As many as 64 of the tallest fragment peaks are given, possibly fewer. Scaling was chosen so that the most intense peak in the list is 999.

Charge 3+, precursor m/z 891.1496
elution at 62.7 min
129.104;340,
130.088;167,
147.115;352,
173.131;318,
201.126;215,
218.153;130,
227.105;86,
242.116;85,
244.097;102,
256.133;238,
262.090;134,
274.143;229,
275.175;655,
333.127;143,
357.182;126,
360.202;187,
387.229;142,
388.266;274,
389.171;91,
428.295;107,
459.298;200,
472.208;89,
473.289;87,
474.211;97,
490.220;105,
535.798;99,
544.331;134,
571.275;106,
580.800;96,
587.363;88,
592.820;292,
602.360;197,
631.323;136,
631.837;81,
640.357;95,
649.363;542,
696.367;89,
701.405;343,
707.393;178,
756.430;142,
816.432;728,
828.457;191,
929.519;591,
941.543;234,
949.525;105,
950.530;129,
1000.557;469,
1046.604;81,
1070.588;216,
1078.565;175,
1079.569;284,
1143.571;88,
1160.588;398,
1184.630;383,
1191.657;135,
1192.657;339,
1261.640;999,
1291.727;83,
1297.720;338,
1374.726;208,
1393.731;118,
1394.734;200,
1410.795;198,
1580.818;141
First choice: KLSVSSPEIENLITC(+57.02)ALDNQALGAK
Confidence in the match: 0.99
Alternatives: none
Modifications: carbamidomethylation on C15 | Formula: C114H195N31O40S | Theoretical neutral mass: 2670.3898 Da | Precursor error: +13.9 ppm | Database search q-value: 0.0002 | Neutral mass: 2670.427 Da
Peak labels: 129.104: y1-18; 130.088: y1-17; 147.115: y1; 201.126: y2-17; 218.153: y2; 227.105: internal-PE; 244.097: internal-EN; 256.133: internal-SVS-18; 262.090: internal-TC(+57.02); 274.143: internal-SVS; 275.175: y3; 333.127: internal-TC(+57.02)A; 357.182: internal-IEN; 387.229: internal-LSVS; 388.266: y4; 428.295: b4; 459.298: y5; 535.798: b10(2+); 580.800: y11(2+); 587.363: y6; 592.820: b11(2+); 602.360: b6; 631.323: y12(2+); 640.357: b12-18(2+); 649.363: b12(2+); 696.367: internal-PEIENL; 701.405: y7; 756.430: b14(2+); 816.432: y8; 828.457: b8; 929.519: y9; 941.543: b9; 1000.557: y10; 1070.588: b10; 1143.571: y11-17; 1160.588: y11; 1184.630: b11; 1261.640: y12; 1297.720: b12; 1374.726: y13; 1410.795: b13
Likely also present: TVSSDVIEELYALGQR/2 at m/z 890.47, with 360.202: y3; 473.289: y4; 490.220: b5; 544.331: y5; 707.393: y6; 949.525: y8; 1078.565: y9; 1191.657: y10

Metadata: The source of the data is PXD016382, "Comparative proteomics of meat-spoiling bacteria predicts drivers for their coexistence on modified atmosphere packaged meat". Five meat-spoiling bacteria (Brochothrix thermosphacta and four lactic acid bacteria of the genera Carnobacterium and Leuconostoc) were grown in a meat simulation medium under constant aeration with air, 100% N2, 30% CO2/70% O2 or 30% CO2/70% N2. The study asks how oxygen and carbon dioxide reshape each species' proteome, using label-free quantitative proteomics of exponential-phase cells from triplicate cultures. Recorded for this sample: material: bacterial cells; medium: meat simulation medium; time: exponential growth phase. Digestion enzyme: trypsin. Precursors were fragmented using HCD; instrument: Q Exactive HF-X.